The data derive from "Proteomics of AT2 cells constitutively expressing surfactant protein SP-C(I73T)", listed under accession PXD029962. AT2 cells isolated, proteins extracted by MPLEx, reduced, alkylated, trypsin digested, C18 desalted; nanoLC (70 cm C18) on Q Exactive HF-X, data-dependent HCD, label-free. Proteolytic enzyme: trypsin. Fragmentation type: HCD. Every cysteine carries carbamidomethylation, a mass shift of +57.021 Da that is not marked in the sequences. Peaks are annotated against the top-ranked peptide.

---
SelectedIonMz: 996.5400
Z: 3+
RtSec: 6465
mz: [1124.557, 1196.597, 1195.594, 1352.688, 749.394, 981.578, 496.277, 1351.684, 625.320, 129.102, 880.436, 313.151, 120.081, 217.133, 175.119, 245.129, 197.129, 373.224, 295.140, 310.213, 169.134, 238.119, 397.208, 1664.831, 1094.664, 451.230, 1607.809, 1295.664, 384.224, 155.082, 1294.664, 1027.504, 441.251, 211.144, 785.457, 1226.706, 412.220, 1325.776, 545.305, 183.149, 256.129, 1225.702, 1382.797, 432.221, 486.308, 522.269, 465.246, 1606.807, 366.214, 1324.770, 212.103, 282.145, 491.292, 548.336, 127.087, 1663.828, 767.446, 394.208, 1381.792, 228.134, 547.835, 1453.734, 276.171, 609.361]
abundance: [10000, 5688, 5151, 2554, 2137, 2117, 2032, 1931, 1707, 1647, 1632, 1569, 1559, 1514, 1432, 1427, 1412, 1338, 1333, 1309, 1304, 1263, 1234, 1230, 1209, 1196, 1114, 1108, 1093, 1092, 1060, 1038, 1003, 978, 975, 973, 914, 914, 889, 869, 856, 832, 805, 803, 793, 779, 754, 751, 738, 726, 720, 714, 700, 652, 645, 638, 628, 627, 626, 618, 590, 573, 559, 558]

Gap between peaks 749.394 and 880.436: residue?
Observed difference: 131.042. Matching residue: methionine (M). Residue mass: 131.040.

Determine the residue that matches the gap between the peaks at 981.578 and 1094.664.
Difference 113.086, in line with leucine or isoleucine (L/I) (residue mass 113.084).

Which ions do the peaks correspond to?
120.081 = immonium F | 127.087 = int. GP-CO | 155.082 = int. GP | 169.134 = int. PV-CO | 175.119 = y1 | 183.149 = a2 | 197.129 = int. PV | 211.144 = b2 | 212.103 = int. GPG | 217.133 = int. PF-CO | 228.134 = int. GVA | 238.119 = int. PGT-H2O | 245.129 = int. PF | 256.129 = int. PGT | 276.171 = int. FK | 310.213 = int. PVI | 313.151 = int. GPGT | 373.224 = int. PFK | 384.224 = b7-H2O²⁺ | 397.208 = int. PTTP | 412.220 = int. PGTGV | 432.221 = y3 | 441.251 = int. PVIM | 486.308 = b4 | 491.292 = b9²⁺ | 496.277 = int. PTTPV | 545.305 = y4 | 547.835 = b10²⁺ | 548.336 = b10²⁺ M+1 | 609.361 = int. PTTPVI | 749.394 = y6 | 767.446 = b7-H2O | 785.457 = b7 | 880.436 = y7 | 981.578 = b9 | 1027.504 = y8 | 1094.664 = b10 | 1124.557 = y9 | 1195.594 = y10 | 1196.597 = y10 M+1 | 1225.702 = b11 | 1226.706 = b11 M+1 | 1294.664 = y11 | 1295.664 = y11 M+1 | 1324.770 = b12 | 1325.776 = b12 M+1 | 1351.684 = y12 | 1352.688 = y12 M+1 | 1381.792 = b13 | 1382.797 = b13 M+1 | 1606.807 = y15 | 1607.809 = y15 M+1 | 1663.828 = y16 | 1664.831 = y16 M+1

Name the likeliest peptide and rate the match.
LPFKPTTPVIMVGPGTGVAPFMGFIQER
How sure: 0.99

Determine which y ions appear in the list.
y1, y3, y4, y6, y7, y8, y9, y10, y11, y12, y15 and y16.

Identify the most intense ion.
m/z 1124.557: y9, the last 9 residues (PFMGFIQER), charge 1+.

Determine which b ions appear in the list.
b2, b4, b7, b9, b10, b11, b12 and b13.

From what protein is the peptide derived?
NADPH--cytochrome P450 reductase (Por, P37040), residues 520 to 547.